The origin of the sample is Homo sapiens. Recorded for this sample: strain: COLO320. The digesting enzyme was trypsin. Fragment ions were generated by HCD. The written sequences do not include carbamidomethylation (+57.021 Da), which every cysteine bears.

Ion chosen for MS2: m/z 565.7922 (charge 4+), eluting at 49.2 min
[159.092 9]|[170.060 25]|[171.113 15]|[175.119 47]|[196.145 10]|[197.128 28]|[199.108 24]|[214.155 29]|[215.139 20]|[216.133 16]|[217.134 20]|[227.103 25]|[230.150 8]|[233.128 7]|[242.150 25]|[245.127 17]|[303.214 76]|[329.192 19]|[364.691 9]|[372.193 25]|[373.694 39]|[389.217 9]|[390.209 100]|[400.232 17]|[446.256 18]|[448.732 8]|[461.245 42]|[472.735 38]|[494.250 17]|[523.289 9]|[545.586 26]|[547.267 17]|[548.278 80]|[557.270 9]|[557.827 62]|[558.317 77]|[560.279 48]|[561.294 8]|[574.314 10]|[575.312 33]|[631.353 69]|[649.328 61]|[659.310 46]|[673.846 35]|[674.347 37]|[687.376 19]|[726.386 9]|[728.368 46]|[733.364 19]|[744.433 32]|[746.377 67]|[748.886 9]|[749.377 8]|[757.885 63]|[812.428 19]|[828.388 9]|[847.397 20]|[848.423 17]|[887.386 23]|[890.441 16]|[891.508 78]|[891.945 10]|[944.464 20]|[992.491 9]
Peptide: KSPFGGLGTM(+15.99)KPEPAPTSAGASR
Assignment confidence: 90%
Mods: oxidation on M10
Formula: C97H158N28O32S
Intensity explained: 46%
Cleavages seen: 10 of 22
Precursor neutral mass: 2259.140 Da
Order taken from the database: K1-S2, P3-L7, G8-M10, K11-E13, P14-A15, G20-S22
Peak labels:
171.113 GL internal
175.119 y1
199.108 b2-NH3
216.133 b2
227.103 PE internal
245.127 y2-NH3
364.691 y8-H2O 2+
372.193 y4-H2O
373.694 y8 2+
390.209 y4
448.732 y10-H2O 2+
461.245 y5
548.278 y6
557.270 b6-NH3
561.294 precursor-H2O 4+
649.328 y7
673.846 b13 2+
674.347 b13 2+ iso1
687.376 b7
726.386 b8-H2O
728.368 y8-H2O
746.377 y8
748.886 b15-H2O 2+
749.377 b15-NH3 2+
757.885 b15 2+
848.423 b17-NH3 2+
891.945 b18-NH3 2+
992.491 b10